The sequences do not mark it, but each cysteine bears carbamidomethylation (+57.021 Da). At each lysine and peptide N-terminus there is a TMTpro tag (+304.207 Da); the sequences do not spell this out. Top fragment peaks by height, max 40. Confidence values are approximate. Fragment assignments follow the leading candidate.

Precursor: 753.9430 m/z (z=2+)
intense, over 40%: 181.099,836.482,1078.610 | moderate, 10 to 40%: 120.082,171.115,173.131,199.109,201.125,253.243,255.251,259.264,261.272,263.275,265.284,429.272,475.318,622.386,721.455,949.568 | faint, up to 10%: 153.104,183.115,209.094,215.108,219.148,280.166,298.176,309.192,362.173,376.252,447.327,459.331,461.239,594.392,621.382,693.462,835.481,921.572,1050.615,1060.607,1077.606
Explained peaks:
429.272,y4
376.252,b1 +A
475.318,b2 +V
622.386,b3 +F
721.455,b4 +V
836.482,b5 +D
949.568,b6 +L
1078.610,b7 +E
1060.607,b7-H2O
447.327,a2
594.392,a3
693.462,a4
921.572,a6
1050.615,a7
181.099,int. PT-H2O
199.109,int. PT
201.125,int. TV
280.166,int. PTV-H2O
298.176,int. PTV
362.173,int. FVD
461.239,int. VFVD
120.082,F immonium
Peptide: AVFVDLEPTVI
Estimated probability: 0.99
Runners-up: none close
Modifications: only the fixed ones
Elemental formula: C65[13C]7H116N12[15N]2O20
Error: +3.2 ppm
Backbone bonds with an ion: 7 of 10
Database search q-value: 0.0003
Observed mass: 1505.871 Da

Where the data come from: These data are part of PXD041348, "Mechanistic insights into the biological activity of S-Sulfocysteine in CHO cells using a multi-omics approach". The analysed material came from Cricetulus griseus. The enzyme used for digestion was trypsin. Mass spectrometer used: timsTOF Pro.